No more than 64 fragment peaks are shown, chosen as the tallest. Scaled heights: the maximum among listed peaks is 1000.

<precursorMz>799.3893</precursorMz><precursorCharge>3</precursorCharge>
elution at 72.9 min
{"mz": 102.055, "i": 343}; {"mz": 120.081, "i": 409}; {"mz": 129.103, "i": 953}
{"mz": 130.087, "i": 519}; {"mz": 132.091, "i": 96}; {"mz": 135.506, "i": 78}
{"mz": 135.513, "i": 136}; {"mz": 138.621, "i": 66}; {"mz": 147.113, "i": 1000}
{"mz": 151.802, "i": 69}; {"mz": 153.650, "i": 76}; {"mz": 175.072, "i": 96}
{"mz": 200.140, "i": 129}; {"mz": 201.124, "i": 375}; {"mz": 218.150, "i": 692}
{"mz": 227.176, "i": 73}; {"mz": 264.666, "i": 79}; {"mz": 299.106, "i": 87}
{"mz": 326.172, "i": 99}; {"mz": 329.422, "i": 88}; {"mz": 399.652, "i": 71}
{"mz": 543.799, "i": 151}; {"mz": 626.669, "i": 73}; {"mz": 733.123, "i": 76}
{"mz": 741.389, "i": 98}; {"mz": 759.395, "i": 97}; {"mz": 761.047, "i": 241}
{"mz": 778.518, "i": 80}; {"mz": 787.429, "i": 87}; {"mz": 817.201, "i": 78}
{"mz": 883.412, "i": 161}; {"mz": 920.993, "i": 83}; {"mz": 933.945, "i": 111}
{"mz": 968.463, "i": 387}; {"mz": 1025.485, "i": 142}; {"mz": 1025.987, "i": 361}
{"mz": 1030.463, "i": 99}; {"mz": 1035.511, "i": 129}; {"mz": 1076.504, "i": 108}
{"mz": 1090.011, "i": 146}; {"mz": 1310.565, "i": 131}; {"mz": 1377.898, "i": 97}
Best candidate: DLRSSVTFEC[+57.0215]DLGREVANEAK - very likely
Mods: carbamidomethylation on C10 | Elemental formula: C99H162N30O37S | Calculated monoisotopic mass: 2395.1438 Da | Mass error: +1.0 ppm | Intensity explained: 73% | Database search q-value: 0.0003 | Precursor neutral mass: 2395.146 Da | Stretches of unproven order: L2-T7, F8-E9, C10-D11, L12-E15, V16-A17
Peak labels: 102.055 [imm E], 120.081 [imm F], 129.103 [y1-H2O], 130.087 [y1-NH3], 147.113 [y1], 175.072 [internal SS], 200.140 [y2-H2O], 201.124 [a2], 218.150 [y2], 543.799 [y10++], 741.389 [b7-H2O], 759.395 [b7], 761.047 [y20+++], 883.412 [b15++], 968.463 [b17++], 1025.485 [b18++], 1035.511 [b9], 1090.011 [b19++], 1310.565 [b11]

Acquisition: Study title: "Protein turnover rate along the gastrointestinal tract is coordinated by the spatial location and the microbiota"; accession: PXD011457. Species sampled: Mus musculus. Conditions of this sample: fraction: SAX fraction pH 3. Peptides were generated by digestion with trypsin. Precursor fragmentation: HCD.